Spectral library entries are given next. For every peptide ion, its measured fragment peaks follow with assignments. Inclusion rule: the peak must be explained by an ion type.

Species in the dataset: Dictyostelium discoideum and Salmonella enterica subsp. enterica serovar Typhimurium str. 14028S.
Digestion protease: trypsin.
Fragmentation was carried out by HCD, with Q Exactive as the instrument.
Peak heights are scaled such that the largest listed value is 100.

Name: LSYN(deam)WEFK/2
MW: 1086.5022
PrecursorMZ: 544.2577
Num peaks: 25
102.055 10 immonium E
120.080 35 immonium F
129.102 44 y1-H2O
130.086 16 y1-NH3
136.075 100 immonium Y
147.112 39 y1
159.091 39 immonium W
173.128 83 a2
183.112 5 b2-H2O
201.122 49 b2
274.117 10 internal-N(deam)W-CO
276.169 9 y2-H2O
279.097 10 internal-YN(deam)
294.180 64 y2
302.113 16 internal-N(deam)W
316.128 21 internal-WE
366.127 14 internal-SYN(deam)
405.211 24 y3-H2O
423.220 21 y3
431.153 21 internal-N(deam)WE
594.213 11 internal-YN(deam)WE
609.300 61 y4
724.325 39 y5
887.388 54 y6
974.421 75 y7
Probability: 99%

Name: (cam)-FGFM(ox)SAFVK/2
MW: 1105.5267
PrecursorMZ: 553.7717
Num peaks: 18
120.080 55 immonium F
129.102 14 y1-H2O
130.086 13 y1-NH3
147.112 20 y1
177.101 100 a1
234.122 6 a2
246.180 7 y2
262.117 18 b2
306.143 4 internal-SAF
393.247 6 y3
464.284 3 y4
551.318 12 y5
634.352 8 y6-CH4SO
698.352 10 y6
781.419 11 y7-CH4SO
838.441 17 y8-CH4SO
845.417 7 y7
902.440 13 y8
Probability: 85%

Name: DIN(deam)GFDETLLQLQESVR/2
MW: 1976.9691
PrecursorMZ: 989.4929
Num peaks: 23
120.080 40 immonium F
175.118 34 y1
201.122 77 a2
229.117 14 b2
245.075 6 internal-DE
263.100 6 internal-FD
274.186 6 y2
320.121 12 internal-N(deam)GF
361.217 36 y3
435.149 41 internal-N(deam)GFD
490.259 31 y4
618.318 44 y5
731.402 65 y6
841.441 5 y7-H2O
842.431 15 y7-NH3
859.459 100 y7
893.351 5 b8
972.541 97 y8
1006.427 5 b9
1085.631 52 y9
1186.674 54 y10
1315.717 29 y11
1430.742 25 y12
Probability: 95%